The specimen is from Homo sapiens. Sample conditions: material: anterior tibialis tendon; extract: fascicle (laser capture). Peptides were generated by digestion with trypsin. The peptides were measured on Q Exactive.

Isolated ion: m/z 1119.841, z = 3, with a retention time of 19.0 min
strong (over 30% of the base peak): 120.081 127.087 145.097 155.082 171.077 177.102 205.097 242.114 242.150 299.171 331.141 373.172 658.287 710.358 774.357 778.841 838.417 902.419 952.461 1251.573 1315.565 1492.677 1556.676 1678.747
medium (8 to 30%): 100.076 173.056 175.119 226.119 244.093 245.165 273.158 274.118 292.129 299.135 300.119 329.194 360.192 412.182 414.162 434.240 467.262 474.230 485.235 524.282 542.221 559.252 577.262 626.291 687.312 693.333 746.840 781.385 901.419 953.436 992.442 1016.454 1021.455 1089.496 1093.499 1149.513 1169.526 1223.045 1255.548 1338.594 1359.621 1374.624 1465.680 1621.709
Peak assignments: nothing assigned
Potential peptides: no reliable match